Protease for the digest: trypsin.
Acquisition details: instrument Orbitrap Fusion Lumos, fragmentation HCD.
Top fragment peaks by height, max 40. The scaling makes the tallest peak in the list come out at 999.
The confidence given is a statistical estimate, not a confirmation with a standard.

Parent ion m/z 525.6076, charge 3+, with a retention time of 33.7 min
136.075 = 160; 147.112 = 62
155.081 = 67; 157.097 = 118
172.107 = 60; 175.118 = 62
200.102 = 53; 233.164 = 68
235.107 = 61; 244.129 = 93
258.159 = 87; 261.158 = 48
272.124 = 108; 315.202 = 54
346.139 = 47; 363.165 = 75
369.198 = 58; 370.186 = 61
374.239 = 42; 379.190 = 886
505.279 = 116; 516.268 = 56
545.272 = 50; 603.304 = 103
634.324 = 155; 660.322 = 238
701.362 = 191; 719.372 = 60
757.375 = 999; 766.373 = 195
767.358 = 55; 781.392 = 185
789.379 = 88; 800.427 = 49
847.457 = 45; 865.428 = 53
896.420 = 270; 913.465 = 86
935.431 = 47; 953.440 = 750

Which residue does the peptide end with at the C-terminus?
R, arginine.

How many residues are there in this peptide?
15 amino acid residues.

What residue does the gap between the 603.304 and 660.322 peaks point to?
They sit 57.018 apart, and that matches glycine (G) (residue mass 57.021).

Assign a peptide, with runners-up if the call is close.
QAYLSVGVPGSFHGR
Certainty: 99%

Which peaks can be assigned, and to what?
| m/z | ion |
|---|---|
| 757.38 | y7 |
| 379.19 | y7^2+ |
| 660.32 | y6 |
| 701.36 | b7-18 |
| 136.08 | immonium Y |
| 157.10 | internal-VG |
| 603.30 | y5 |
| 244.13 | internal-SVG |
| 913.47 | y9 |
| 363.17 | b3 |
| 155.08 | internal-PG |
| 175.12 | y1 |
| 370.19 | y7-18^2+ |
| 235.11 | internal-AY |
| 172.11 | a2 |
| 719.37 | b7 |
| 369.20 | y3 |
| 516.27 | y4 |
| 200.10 | b2 |
| 545.27 | b5-18 |
| 800.43 | b8-18 |
| 346.14 | b3-17 |

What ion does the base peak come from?
The signal at m/z 757.375 is annotated y7: the last 7 residues (PGSFHGR), charge 1+.